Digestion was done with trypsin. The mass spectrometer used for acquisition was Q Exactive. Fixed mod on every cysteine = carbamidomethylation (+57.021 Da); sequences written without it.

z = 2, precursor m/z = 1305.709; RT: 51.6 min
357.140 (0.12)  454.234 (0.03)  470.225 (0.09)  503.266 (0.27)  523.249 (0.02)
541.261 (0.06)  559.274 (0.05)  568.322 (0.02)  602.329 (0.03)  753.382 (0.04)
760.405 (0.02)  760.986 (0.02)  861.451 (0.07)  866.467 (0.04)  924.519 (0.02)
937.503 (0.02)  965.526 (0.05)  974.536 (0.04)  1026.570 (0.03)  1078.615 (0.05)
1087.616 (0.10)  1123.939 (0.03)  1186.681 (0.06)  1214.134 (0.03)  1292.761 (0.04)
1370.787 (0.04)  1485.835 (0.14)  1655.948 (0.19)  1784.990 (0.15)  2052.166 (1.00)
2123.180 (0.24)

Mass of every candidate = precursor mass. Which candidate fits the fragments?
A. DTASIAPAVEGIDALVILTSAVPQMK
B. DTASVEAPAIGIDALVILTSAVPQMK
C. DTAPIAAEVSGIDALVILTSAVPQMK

DTASIAPAVEGIDALVILTSAVPQMK, option A. The counts of b and y ions that match are 15 for A, 10 for B and 10 for C.

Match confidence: 0.99
Peak annotations:
| m/z | ion |
|---|---|
| 2052.166 | y20 |
| 503.266 | y4 |
| 2123.180 | y21 |
| 1655.948 | y16 |
| 1784.990 | y17 |
| 1485.835 | y14 |
| 357.140 | b4-H2O |
| 1087.616 | y10 |
| 470.225 | b5-H2O |
| 861.451 | y8 |
| 541.261 | b6-H2O |
| 1186.681 | y11 |
| 559.274 | b6 |
| 1370.787 | y13 |
| 974.536 | y9 |
| 602.329 | y5 |
| 1026.570 | y20²⁺ |
| 760.405 | y7 |